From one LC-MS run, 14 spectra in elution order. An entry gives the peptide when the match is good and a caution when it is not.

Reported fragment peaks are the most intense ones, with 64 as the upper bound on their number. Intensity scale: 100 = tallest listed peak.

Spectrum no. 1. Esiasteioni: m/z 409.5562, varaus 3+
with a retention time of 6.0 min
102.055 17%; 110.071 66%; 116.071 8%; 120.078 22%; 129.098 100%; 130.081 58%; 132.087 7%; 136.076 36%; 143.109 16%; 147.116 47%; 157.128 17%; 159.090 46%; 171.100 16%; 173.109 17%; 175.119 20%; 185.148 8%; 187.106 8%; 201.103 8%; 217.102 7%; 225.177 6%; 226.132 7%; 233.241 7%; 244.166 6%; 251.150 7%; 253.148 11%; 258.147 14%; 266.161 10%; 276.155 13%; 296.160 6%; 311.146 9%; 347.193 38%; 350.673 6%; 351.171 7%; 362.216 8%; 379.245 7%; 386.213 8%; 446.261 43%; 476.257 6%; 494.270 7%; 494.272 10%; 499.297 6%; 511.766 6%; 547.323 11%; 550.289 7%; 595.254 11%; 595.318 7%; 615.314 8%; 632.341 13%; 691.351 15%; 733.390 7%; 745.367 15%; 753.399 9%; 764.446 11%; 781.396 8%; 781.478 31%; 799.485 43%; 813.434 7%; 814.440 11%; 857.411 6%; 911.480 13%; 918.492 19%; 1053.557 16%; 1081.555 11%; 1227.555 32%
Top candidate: KHIN[Deamidated]TWVAEK
Certainty: 99%
Calculated mass: 1225.6455 Da; Mass error: +1.0 ppm; Bond coverage: 7 of 9; Observed mass: 1225.647 Da
What each peak is: H immonium (110.071) | W immonium (159.090) | y4 (446.261) | y3 (347.193) | E immonium (102.055) | y2-H2O (258.147) | y5 (632.341) | y2 (276.155) | b4 (494.272) | b2 (266.161) | a6 (753.399) | b6 (781.396) | b3-NH3 (362.216) | y5-NH3 (615.314) | b3 (379.245) | b5 (595.318) | y6 (733.390) | b8²⁺ (476.257)

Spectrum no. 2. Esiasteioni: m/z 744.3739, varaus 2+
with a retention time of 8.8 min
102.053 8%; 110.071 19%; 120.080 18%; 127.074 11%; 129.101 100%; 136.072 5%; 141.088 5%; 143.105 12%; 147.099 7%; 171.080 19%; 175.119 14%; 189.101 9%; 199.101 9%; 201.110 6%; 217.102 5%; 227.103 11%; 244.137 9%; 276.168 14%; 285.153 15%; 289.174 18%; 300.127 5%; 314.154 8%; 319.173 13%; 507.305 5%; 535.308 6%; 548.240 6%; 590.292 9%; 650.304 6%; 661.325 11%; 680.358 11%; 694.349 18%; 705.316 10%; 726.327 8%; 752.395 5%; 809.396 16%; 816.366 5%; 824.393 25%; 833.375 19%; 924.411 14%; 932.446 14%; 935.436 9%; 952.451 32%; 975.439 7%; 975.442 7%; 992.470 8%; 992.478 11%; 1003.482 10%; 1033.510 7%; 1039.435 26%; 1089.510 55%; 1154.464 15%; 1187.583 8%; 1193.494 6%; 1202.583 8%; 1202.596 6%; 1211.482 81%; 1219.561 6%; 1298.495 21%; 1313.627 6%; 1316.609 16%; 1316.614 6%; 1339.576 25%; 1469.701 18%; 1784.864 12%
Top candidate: VGQLHQYLNDSGR as its M+1 isotope
Certainty: 99%
Calculated mass: 1485.7324 Da; Bond coverage: 9 of 12; Observed mass: 1486.733 Da (M+1 peak)
What each peak is: a2 (129.101) | y9 (1089.510) | y8 (952.451) | y7 (824.393) | H immonium (110.071) | y12²⁺ (694.349) | b7-NH3 (809.396) | b3 (285.153) | y1 (175.119) | y3 (319.173) | y6 (661.325) | y8-NH3 (935.436) | b5 (535.308) | y5 (548.240) | y10 (1202.596) | y11-NH3 (1313.627) | a5 (507.305)

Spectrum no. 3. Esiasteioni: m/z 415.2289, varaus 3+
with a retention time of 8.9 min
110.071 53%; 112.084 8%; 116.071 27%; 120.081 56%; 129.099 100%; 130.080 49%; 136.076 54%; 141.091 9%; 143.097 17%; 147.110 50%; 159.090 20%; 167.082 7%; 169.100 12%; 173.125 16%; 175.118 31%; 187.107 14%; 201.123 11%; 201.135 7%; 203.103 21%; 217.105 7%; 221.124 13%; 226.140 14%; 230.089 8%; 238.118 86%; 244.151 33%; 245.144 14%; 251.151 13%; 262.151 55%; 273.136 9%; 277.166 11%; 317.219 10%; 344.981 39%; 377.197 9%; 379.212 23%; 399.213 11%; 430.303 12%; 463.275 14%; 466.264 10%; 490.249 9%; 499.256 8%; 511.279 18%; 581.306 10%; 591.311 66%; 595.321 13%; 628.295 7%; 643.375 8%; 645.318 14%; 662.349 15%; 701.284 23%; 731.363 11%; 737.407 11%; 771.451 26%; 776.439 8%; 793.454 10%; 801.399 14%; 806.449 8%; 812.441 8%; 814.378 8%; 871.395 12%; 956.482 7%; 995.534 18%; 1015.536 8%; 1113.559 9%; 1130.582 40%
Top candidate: LNREN[Deamidated]ADIGLK
Certainty: 20%
Runners-up: LN[Deamidated]RENADIGLK, 15%
The site of the modification is ambiguous.
Observed mass: 1242.665 Da
What each peak is for the leading candidate: y10 (1130.582) | y4 (430.303) | y3 (317.219) | y10-NH3 (1113.559) | b7 (814.378)

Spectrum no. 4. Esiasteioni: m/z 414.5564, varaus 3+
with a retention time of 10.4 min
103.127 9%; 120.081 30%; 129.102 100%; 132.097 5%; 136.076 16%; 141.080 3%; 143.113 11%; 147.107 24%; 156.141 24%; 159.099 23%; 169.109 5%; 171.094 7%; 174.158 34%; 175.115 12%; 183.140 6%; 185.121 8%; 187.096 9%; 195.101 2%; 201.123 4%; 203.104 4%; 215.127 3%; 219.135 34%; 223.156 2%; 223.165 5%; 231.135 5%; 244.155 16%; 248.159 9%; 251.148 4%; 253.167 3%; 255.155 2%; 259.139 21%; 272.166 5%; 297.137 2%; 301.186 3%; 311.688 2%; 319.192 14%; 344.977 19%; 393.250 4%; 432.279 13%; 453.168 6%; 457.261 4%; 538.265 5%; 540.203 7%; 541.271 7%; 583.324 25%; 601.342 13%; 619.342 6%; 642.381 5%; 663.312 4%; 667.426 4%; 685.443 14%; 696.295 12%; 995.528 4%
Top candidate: DAHESVGIIATK as its M+1 isotope
Certainty: 90%
Calculated mass: 1239.6459 Da; Bond coverage: 6 of 11; Observed mass: 1240.647 Da (M+1 peak)
What each peak is: y1-H2O (129.102) | y3 (319.192) | y4 (432.279) | b7 (696.295) | y2 (248.159) | b5 (540.203) | b4 (453.168) | y2-NH3 (231.135) | y3-H2O (301.186)

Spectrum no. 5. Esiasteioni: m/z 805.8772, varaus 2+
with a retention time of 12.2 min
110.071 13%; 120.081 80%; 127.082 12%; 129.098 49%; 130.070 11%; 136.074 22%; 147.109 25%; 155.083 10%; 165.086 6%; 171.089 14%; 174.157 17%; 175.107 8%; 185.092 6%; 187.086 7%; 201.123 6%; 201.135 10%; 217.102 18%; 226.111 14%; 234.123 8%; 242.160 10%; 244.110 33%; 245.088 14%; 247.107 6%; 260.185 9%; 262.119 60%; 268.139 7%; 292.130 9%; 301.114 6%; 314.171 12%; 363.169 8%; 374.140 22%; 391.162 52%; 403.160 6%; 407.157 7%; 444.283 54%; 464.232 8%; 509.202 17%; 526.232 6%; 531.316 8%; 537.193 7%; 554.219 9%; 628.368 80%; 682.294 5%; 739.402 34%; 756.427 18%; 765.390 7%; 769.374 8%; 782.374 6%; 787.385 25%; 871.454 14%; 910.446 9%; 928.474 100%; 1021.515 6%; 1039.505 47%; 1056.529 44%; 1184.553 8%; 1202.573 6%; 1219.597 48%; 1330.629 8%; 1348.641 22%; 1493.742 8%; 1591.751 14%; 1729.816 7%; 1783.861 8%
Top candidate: FNEYQGDQPSPSIK as its M+1 isotope
Certainty: 99%
Calculated mass: 1608.7420 Da; Bond coverage: 9 of 13; Observed mass: 1609.740 Da (M+1 peak)
What each peak is: y9 (928.474) | F immonium (120.081) | y6 (628.368) | b2 (262.119) | y4 (444.283) | b3 (391.162) | y11 (1219.597) | y10-NH3 (1039.505) | y10 (1056.529) | y7-NH3 (739.402) | b2-H2O (244.110) | y12 (1348.641) | Y immonium (136.074) | y7 (756.427) | y8 (871.454) | internal YQ (292.130) | y5 (531.316) | a3 (363.169) | y12-H2O (1330.629) | a2 (234.123) | internal NEY (407.157) | internal SI (201.123) | internal PS (185.092) | internal QGD (301.114) | y11-NH3 (1202.573)

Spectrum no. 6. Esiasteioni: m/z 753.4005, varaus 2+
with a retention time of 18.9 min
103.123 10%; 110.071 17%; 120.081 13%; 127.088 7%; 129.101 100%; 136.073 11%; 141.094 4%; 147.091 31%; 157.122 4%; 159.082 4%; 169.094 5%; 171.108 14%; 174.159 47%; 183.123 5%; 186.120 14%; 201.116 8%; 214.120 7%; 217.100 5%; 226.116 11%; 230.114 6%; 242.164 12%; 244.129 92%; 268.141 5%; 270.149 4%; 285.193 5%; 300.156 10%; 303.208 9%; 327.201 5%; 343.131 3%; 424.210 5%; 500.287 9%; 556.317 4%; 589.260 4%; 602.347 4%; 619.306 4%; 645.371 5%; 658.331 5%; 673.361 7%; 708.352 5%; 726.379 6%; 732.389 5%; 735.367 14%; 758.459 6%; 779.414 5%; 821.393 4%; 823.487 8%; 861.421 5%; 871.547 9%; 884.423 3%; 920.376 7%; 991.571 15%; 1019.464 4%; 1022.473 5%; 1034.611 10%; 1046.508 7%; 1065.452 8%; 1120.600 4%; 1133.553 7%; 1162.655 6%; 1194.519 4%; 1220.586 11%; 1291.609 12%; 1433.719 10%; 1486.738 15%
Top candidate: NNNQYLINLDKR as its M+1 isotope
Certainty: 45%
Observed mass: 1504.786 Da (M+1 peak)
What each peak is: Y immonium (136.073) | y8 (1034.611) | y7 (871.547) | y6 (758.459) | y9 (1162.655) | y5 (645.371) | b3 (343.131)

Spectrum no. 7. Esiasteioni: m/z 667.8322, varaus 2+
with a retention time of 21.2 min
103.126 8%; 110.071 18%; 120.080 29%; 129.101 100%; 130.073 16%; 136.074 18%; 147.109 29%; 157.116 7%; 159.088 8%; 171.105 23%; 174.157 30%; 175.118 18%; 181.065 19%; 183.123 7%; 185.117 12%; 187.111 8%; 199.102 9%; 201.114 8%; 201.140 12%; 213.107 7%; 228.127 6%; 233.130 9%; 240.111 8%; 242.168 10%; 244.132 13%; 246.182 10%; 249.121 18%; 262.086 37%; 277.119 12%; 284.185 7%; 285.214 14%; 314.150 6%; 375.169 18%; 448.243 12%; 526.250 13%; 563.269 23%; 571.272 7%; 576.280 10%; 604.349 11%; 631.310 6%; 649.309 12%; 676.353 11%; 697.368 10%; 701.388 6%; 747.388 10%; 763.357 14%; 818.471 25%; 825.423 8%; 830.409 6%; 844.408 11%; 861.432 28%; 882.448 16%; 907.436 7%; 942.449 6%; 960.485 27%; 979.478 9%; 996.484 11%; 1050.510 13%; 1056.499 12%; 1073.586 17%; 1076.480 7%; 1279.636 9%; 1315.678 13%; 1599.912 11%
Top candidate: NM[Oxidation]LVNALN[Deamidated]SDVK
Certainty: 99%
Calculated mass: 1333.6548 Da; Mass error: -3.7 ppm; Bond coverage: 8 of 11; Observed mass: 1333.650 Da
What each peak is: b2 (262.086) | y8 (861.432) | y5 (563.269) | b3 (375.169) | y10 (1073.586) | y4 (448.243) | y8-NH3 (844.408) | y6 (676.353) | y7 (747.388) | y2 (246.182)

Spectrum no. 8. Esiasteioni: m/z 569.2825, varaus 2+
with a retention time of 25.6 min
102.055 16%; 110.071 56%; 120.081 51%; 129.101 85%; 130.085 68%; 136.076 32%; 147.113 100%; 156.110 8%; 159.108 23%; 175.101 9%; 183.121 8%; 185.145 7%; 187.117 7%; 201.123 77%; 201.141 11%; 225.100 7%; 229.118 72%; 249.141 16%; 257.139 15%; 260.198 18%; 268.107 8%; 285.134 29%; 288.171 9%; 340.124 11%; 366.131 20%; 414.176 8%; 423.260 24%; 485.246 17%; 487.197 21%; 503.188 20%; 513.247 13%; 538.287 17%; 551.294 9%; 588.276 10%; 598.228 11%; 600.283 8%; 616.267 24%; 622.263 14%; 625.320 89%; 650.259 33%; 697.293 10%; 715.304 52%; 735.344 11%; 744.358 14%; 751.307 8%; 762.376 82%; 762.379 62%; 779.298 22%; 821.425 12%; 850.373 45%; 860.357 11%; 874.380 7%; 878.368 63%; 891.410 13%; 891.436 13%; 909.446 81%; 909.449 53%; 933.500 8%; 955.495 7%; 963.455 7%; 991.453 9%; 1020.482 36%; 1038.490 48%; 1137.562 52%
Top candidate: VEFHSDYIK
Certainty: 99%
Calculated mass: 1136.5502 Da; Mass error: +0.2 ppm; Bond coverage: 8 of 8; Observed mass: 1136.550 Da
What each peak is: y1 (147.113) | y5 (625.320) | y1-H2O (129.101) | y7 (909.446) | a2 (201.123) | b2 (229.118) | y1-NH3 (130.085) | b7 (878.368) | y6 (762.379) | H immonium (110.071) | precursor (1137.562) | b6 (715.304) | F immonium (120.081) | y8 (1038.490) | a7 (850.373) | y8-H2O (1020.482) | Y immonium (136.076) | internal FH (285.134) | y3 (423.260) | internal FHSD (487.197) | internal SDY (366.131) | internal HSDY (503.188) | y2 (260.198) | y4 (538.287) | E immonium (102.055) | internal FH-CO (257.139) | b4 (513.247) | y7-H2O (891.436) | internal HSD (340.124) | b7-H2O (860.357) | b6-H2O (697.293) | b8 (991.453) | b5 (600.283) | internal EFH (414.176) | a8 (963.455) | internal HS (225.100)

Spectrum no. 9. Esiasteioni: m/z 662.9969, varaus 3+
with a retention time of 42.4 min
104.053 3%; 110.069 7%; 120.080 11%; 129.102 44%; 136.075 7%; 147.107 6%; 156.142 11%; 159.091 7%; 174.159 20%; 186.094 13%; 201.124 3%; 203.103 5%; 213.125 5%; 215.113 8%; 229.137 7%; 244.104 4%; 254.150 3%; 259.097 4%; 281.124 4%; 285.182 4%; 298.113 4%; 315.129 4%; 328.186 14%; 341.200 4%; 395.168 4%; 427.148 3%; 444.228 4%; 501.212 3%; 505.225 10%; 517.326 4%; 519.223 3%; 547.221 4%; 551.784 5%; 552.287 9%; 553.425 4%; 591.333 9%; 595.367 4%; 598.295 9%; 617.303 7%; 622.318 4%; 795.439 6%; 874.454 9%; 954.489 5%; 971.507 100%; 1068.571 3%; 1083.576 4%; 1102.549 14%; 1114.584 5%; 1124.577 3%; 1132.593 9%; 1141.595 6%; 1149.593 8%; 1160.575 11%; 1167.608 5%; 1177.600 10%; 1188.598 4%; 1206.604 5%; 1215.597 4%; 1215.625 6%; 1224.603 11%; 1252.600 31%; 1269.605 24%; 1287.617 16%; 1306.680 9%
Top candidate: ANEEIDVLMPGYTHLQR as its M+1 isotope
Certainty: 80%
Observed mass: 1985.969 Da (M+1 peak)
What each peak is: y8 (971.507) | internal IDV (328.186) | y9 (1102.549) | y7 (874.454) | y9²⁺ iso1 (552.287) | Y immonium (136.075) | H immonium (110.069) | y10 (1215.625) | y9²⁺ (551.784) | y8-NH3 (954.489) | b3 (315.129) | b4-NH3 (427.148) | M immonium (104.053)

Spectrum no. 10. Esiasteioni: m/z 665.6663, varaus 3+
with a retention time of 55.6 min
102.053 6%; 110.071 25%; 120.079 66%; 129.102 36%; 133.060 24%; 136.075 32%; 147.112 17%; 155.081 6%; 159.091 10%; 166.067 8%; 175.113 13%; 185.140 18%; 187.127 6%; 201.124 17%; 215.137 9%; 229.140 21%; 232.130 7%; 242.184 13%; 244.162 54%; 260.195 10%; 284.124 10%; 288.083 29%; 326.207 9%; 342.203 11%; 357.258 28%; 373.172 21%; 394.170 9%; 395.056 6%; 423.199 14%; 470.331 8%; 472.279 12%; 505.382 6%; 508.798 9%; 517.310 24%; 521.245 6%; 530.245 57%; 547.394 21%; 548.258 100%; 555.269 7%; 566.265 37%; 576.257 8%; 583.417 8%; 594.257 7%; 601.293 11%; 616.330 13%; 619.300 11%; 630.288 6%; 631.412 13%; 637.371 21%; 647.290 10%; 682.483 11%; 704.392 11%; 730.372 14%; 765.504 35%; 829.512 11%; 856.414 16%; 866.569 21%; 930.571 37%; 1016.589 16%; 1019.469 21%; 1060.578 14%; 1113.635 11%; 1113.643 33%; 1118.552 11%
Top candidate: SLEFHLEYVFNGSPDIK
Certainty: 98%
Calculated mass: 1993.9785 Da; Mass error: -0.7 ppm; Bond coverage: 9 of 16; Observed mass: 1993.977 Da
What each peak is: F immonium (120.079) | y1-H2O (129.102) | Y immonium (136.075) | H immonium (110.071) | b8 (1019.469) | y1 (147.112) | b2 (201.124) | b7 (856.414) | y7 (730.372) | y6 (616.330) | y2-H2O (242.184) | y4 (472.279) | b9 (1118.552) | y2 (260.195) | E immonium (102.053)

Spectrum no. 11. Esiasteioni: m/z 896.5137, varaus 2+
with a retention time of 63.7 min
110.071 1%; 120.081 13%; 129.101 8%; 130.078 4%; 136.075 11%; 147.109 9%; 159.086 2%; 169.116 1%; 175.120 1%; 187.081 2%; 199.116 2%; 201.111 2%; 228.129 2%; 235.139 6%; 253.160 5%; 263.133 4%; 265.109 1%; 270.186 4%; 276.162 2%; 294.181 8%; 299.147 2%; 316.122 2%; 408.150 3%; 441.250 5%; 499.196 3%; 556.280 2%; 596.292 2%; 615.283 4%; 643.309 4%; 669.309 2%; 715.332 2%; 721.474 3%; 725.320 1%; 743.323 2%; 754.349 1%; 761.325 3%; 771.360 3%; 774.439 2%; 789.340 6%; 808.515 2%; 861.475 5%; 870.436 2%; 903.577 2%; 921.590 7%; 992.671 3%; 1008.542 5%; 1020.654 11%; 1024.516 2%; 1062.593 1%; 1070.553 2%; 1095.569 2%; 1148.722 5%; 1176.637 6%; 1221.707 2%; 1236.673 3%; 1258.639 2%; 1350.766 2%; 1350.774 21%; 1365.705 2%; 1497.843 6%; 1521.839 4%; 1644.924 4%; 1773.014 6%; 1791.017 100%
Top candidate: IRPQLLSLVQSDFFK as its M+1 isotope
Certainty: 99%
Calculated mass: 1790.0091 Da; Bond coverage: 10 of 14; Observed mass: 1791.013 Da (M+1 peak)
What each peak is: precursor (1791.017) | b12 (1350.774) | F immonium (120.081) | b9 (1020.654) | y2 (294.181) | y1-H2O (129.101) | b8 (921.590) | b13 (1497.843) | y3 (441.250) | b10 (1148.722) | y13 (1521.839) | y5 (643.309) | b14 (1644.924) | y6 (771.360) | b6 (721.474) | y9 (1070.553) | b7 (808.515) | y7 (870.436) | y4 (556.280) | b8-H2O (903.577) | y6-NH3 (754.349)

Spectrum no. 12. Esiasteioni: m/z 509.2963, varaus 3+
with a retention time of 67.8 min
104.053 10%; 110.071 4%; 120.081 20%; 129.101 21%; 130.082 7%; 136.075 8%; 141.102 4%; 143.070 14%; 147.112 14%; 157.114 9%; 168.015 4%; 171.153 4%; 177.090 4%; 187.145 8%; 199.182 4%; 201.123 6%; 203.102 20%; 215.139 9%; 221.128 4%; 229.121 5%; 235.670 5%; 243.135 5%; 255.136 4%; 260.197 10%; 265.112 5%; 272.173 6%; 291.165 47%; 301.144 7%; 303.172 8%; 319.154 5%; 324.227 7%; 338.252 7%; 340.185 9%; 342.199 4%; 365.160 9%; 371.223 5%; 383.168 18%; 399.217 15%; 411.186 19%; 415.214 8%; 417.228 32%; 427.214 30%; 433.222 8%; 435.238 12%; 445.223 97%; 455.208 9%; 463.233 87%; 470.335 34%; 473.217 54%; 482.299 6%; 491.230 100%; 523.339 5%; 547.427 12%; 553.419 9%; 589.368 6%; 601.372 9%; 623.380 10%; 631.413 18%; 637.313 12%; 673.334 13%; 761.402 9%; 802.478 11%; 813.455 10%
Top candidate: APIEVLAETMPILK as its M+1 isotope
Certainty: 90%
Calculated mass: 1523.8633 Da; Bond coverage: 6 of 13; Observed mass: 1524.867 Da (M+1 peak)
What each peak is: y4 (470.335) | y1-H2O (129.101) | y1 (147.112) | M immonium (104.053) | y2 (260.197) | b6 (623.380) | y7-H2O (813.455) | y5 (601.372) | y3²⁺ (187.145) | y4²⁺ (235.670) | a2 (141.102)

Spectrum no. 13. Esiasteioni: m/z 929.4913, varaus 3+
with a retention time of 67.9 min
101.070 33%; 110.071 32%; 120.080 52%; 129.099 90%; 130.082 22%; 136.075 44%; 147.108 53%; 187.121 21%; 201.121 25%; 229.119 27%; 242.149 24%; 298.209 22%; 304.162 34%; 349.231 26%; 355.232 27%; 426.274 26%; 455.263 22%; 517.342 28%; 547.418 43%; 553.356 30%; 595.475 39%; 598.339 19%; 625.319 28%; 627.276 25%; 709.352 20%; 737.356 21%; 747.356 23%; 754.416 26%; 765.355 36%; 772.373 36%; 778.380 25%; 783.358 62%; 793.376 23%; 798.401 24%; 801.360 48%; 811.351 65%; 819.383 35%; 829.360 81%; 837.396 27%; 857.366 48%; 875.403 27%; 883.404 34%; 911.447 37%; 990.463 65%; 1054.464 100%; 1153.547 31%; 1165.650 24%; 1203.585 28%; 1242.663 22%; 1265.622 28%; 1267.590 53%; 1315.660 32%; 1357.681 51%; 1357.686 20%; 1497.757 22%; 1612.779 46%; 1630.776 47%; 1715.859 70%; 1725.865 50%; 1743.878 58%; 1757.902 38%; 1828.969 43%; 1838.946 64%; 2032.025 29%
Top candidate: LLQALSQPSNLLQLNVGNAM[Oxidation]FVDER
Certainty: 90%
Calculated mass: 2785.4433 Da; Mass error: +3.2 ppm; Bond coverage: 8 of 24; Observed mass: 2785.452 Da
What each peak is: y9 (1054.464) | y9-CH4SO (990.463) | y11 (1267.590) | F immonium (120.080) | y2 (304.162) | y7 (883.404) | Q immonium (101.070) | y10 (1153.547) | y11-CH4SO (1203.585) | b3 (355.232) | b4 (426.274) | b11 (1165.650)

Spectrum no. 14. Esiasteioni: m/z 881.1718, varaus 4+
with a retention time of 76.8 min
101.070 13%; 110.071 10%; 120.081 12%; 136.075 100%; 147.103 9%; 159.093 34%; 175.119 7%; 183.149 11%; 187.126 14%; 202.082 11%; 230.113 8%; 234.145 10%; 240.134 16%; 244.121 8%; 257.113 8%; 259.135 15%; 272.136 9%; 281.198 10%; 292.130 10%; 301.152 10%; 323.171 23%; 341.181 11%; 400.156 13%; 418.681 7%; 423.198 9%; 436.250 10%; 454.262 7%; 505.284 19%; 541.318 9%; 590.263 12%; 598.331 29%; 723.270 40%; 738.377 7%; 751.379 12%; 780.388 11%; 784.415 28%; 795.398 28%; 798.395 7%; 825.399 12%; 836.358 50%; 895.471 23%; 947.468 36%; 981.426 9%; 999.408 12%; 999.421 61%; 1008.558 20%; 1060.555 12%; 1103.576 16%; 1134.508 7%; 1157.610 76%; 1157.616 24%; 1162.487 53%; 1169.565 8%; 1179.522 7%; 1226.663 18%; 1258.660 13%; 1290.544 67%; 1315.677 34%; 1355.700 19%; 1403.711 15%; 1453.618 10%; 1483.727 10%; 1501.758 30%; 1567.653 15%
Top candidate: [Delta:H(2)C(2)]-EEDWHLYYQYNPAATIWGTPLYWGHAVSK
Certainty: 85%
Calculated mass: 3520.6517 Da; Mass error: +1.8 ppm; Bond coverage: 17 of 28; Observed mass: 3520.658 Da
What each peak is: Y immonium (136.075) | y10 (1157.610) | b9 (1290.544) | b7 (999.421) | b8 (1162.487) | b6 (836.358) | b5 (723.270) | y8 (947.468) | y12 (1315.677) | W immonium (159.093) | y13 (1501.758) | y6 (598.331) | y7 (784.415) | internal PAA (240.134) | b11 (1567.653) | Q immonium (101.070) | y11 (1258.660) | y9 (1060.555) | y13²⁺ (751.379) | internal PAAT (341.181) | y2 (234.145) | b10 (1453.618) | internal YQ (292.130) | H immonium (110.071) | y5 (541.318) | a2 (257.113) | b6²⁺ (418.681)

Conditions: For digestion, trypsin was used.